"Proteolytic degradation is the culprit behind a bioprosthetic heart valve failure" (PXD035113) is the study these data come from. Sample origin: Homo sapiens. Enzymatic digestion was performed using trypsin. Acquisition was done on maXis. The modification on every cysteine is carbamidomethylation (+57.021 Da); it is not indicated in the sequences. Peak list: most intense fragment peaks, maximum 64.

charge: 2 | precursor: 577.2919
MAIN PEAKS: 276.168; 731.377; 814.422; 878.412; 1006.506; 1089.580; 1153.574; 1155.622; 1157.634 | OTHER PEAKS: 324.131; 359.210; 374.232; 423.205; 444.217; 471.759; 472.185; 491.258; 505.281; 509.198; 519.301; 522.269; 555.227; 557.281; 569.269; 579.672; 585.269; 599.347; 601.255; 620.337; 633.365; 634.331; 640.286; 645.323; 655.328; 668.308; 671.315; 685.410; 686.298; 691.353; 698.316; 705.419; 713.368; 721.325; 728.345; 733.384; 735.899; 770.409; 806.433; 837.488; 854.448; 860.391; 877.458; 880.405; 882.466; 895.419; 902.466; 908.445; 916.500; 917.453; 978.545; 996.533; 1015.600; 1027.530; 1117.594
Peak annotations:
ion	m/z
y4	505.281
y6	731.377
y7	878.412
y8	1006.506
b2	276.168
b3	423.205
y6-18	713.368
b3-64	359.210
prec	1153.574
PEMN internal	472.185
PEMNI internal	585.269
Putative IDs:
* FKM(+15.99)PEMNIK	0.99
Error: +1.8 ppm
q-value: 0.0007
Organism: Homo sapiens
Neutral mass: 1152.569 Da
Stretches of unproven order: P4-E5, M6-K9